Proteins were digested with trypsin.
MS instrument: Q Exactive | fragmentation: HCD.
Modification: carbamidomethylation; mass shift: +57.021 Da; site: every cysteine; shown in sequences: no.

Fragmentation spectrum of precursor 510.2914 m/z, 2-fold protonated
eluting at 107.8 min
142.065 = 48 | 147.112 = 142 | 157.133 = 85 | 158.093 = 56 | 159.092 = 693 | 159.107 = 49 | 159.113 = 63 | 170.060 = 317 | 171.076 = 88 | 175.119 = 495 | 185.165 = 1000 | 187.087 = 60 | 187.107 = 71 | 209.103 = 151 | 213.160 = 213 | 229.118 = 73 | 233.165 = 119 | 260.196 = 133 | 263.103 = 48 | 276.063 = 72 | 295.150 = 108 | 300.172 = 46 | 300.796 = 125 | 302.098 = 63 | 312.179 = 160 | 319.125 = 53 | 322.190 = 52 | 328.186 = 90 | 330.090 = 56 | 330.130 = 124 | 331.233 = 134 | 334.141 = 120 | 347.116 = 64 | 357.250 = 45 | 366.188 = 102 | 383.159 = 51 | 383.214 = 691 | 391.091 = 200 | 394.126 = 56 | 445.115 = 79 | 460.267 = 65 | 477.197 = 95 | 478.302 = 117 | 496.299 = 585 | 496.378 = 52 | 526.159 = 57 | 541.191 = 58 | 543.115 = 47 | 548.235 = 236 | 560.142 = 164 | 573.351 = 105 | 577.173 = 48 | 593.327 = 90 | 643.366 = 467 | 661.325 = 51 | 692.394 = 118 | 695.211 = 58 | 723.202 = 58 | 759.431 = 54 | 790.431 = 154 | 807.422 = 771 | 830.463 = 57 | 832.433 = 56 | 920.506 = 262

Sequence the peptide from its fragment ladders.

In neutral form, the 2+ precursor at m/z 510.2914 has a mass of 1018.568 Da.

y series, reading in from the C-terminus, initial value water plus a proton (19.018):
y1 147.112: +128.094 = K
y2 260.196: +113.084 = L/I
y3 331.233: +71.037 = A
y4 478.302: +147.069 = F
y5 593.327: +115.025 = D
y6 692.394: +99.067 = V
y7 807.422: +115.028 = D
y8 920.506: +113.084 = L/I
The last y ion falls 99.07 short of MH+, which corresponds to V

b ions read from the N-terminal end; the starting point is a proton (1.007):
b2 213.160: +212.153 = a mass that would fit L/I + V
b3 328.186: +115.026 = D

Sequence matched: VLDVDFAIK (theoretical mass 1018.570 Da). The masses do not tell L from I, so that choice is not read from the ladders.

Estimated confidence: 0.99
Ions assigned:
147.112,y1
185.165,a2
213.160,b2
260.196,y2
328.186,b3
330.130,int DVD
331.233,y3
334.141,int DFA
477.197,int DVDF
478.302,y4
593.327,y5
692.394,y6
807.422,y7
920.506,y8
Likely also present: WCDDYFFIAHR, 3+, precursor 510.56. Ions: y1 175.119, y2 312.179, b2 347.116, y3 383.214, y4 496.299, b4 577.173, y5 643.366, y6 790.431